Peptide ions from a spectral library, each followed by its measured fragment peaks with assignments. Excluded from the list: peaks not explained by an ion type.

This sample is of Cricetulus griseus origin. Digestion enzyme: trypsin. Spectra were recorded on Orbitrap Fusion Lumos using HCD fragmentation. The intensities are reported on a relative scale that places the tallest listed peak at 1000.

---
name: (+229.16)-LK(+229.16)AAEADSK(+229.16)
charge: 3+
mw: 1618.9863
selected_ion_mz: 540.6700
mass_to_charge: [230.17, 343.26, 350.76, 376.28, 386.28, 421.80, 463.31, 486.32, 578.34, 579.35, 639.38, 649.37, 778.41, 849.45, 920.49, 1157.69]
ab: [1000, 66, 73, 231, 65, 80, 283, 122, 82, 199, 91, 93, 66, 72, 70, 64]
assignment: ["cleaved tag", "b_1", "b_2 2+", "y_1", "b_3 2+", "b_4 2+", "y_2", "b_5 2+", "y_3", "b_7 2+", "y_8 2+", "y_4", "y_5", "y_6", "y_7", "b_7"]
Certainty: very strong

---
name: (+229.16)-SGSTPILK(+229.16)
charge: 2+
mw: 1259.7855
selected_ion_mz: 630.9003
mass_to_charge: [230.17, 289.21, 317.20, 376.28, 461.26, 489.36, 534.31, 562.30, 699.50, 772.44]
ab: [1000, 109, 242, 345, 87, 117, 73, 134, 127, 67]
assignment: ["cleaved tag", "a_1", "b_1", "y_1", "b_3", "y_2", "a_4", "b_4", "y_4", "b_6"]
Certainty: very strong

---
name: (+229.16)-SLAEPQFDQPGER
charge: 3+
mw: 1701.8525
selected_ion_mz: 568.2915
mass_to_charge: [120.08, 158.09, 175.12, 181.10, 198.12, 226.12, 229.62, 230.17, 284.12, 289.21, 317.20, 361.18, 402.29, 430.29, 441.21, 458.24, 473.33, 488.21, 501.32, 586.29, 602.37, 612.36, 630.37, 701.32, 727.42, 827.48, 837.47, 848.39, 855.48, 959.42, 976.45, 1073.50]
ab: [194, 31, 181, 36, 58, 264, 38, 251, 53, 30, 166, 63, 101, 417, 198, 471, 116, 35, 683, 417, 277, 48, 1000, 212, 42, 60, 34, 361, 97, 121, 80, 47]
assignment: ["imm F", "y_1-NH3", "y_1", "y_3 2+", "int(PQ-CO)", "int(PQ)", "y_4 2+", "cleaved tag", "int(PGE)", "a_1", "b_1", "y_3", "a_2", "b_2", "y_4-NH3", "y_4", "a_3", "int(PQFD)", "b_3", "y_5", "a_4", "b_4-H2O", "b_4", "y_6", "b_5", "a_6", "b_6-H2O", "y_7", "b_6", "y_8-NH3", "y_8", "y_9"]
Certainty: very strong